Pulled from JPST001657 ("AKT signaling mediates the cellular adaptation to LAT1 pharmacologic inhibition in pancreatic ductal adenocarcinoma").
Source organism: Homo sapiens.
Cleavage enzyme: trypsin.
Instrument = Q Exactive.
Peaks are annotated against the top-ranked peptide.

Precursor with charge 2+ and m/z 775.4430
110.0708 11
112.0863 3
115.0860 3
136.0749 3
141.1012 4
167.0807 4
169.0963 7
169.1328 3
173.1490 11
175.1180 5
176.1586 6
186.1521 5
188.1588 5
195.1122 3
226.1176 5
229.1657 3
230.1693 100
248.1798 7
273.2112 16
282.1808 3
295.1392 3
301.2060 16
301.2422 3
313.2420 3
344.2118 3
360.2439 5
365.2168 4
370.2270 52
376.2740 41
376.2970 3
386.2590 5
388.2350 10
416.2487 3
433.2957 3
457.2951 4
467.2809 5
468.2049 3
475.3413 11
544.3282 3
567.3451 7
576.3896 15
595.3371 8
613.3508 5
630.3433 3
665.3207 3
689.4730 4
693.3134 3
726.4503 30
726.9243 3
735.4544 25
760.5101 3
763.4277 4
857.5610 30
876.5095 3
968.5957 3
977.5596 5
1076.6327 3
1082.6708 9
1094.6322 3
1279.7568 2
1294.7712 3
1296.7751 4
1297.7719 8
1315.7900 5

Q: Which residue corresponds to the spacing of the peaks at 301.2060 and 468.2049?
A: The gap comes to 166.9989. The residue that fits is serine (S) with phosphorylation, residue mass 166.9984.

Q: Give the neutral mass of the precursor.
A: 1548.871 Da [(m/z − 1.00728) × 2].

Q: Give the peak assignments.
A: int. PA-CO (141.1012) | int. PA (169.0963) | int. PQ (226.1176) | cleaved tag (230.1693) | a1 (273.2112) | int. PAL (282.1808) | b1 (301.2060) | b2-H3PO4 (370.2270) | y1 (376.2740) | b3-H3PO4 (467.2809) | b2 (468.2049) | y2 (475.3413) | y3 (576.3896) | b4-H3PO4 (595.3371) | a4 (665.3207) | y4 (689.4730) | b4 (693.3134) | precursor-H3PO4++ (726.4503) | y5 (760.5101) | b6-H3PO4 (763.4277) | y6 (857.5610) | b7-H3PO4 (876.5095) | y7-NH3 (968.5957) | b8-H3PO4 (977.5596) | b9-H3PO4 (1076.6327) | y8 (1082.6708)

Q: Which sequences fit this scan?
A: (+229.16)-AS(+79.97)PQPALTVK(+229.16)
Confidence: 0.99

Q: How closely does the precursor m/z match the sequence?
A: +2.1 ppm, based on a calculated m/z of 775.4414.